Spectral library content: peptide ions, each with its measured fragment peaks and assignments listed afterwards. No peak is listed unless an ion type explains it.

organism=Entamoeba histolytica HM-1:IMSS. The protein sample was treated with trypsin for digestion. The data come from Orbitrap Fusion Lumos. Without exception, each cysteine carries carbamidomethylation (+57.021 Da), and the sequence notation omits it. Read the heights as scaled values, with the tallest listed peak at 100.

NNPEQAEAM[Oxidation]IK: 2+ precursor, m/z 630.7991
(147.113 29) <y1>, (201.098 23) <a2>, (212.067 59) <b2-NH3>, (229.093 61) <b2>, (309.119 28) <b3-NH3>, (478.270 27) <y4>,
(516.755 100) <y9 2+>, (607.309 30) <y5>, (614.352 31) <y6-CH4SO>, (678.349 52) <y6>, (742.407 21) <y7-CH4SO>, (789.382 34) <y7-NH3>,
(806.406 62) <y7>, (935.448 39) <y8>, (968.505 60) <y9-CH4SO>, (1032.501 81) <y9>
Est. probability: 99%